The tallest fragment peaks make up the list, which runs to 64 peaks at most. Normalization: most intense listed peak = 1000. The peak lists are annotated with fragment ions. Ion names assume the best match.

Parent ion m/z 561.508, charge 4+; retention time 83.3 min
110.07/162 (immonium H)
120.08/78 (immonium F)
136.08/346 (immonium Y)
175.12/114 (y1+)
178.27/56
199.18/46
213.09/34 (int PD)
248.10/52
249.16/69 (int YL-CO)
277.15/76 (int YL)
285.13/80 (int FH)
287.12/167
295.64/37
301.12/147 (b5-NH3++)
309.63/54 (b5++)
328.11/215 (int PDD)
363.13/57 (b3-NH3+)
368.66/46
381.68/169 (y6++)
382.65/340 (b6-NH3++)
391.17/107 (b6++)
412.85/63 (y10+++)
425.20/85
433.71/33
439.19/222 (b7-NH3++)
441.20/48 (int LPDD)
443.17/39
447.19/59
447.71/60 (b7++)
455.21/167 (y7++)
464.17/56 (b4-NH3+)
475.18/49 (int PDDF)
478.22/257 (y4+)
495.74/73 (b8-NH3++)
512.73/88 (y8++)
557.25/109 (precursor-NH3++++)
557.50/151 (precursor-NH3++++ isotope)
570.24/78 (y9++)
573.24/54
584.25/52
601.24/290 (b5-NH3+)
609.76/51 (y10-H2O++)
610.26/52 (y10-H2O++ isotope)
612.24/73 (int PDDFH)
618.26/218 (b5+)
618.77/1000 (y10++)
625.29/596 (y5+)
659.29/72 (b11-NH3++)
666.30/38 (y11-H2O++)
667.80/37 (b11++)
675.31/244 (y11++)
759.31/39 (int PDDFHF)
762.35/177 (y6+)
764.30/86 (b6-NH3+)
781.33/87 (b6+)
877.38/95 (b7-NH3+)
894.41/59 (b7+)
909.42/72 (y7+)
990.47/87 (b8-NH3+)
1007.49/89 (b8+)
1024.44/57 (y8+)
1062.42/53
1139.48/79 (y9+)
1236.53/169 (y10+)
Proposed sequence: KNDTHYLLPDDFHFSTDR plus a sodium ion in place of a proton (+21.982 Da), site not determined
Assignment confidence: strong, 90%
From protein: Condensin complex subunit 2 (BRN1, P38170) | Location: 491-508 | Organism: Saccharomyces cerevisiae

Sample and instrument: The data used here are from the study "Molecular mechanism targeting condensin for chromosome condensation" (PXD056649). The sample material stems from Saccharomyces cerevisiae. Purified proteins crosslinked with BS3 (or EDC/NHS), resolved by SDS-PAGE, bands reduced, alkylated, digested with GluC plus trypsin or trypsin only; EASY-Spray 50 cm C18 nanoLC, Orbitrap Fusion Lumos, high/high MS and MS2 in Orbitrap. Digestion protease: trypsin. The experiment used Orbitrap Fusion Lumos as its mass spectrometer.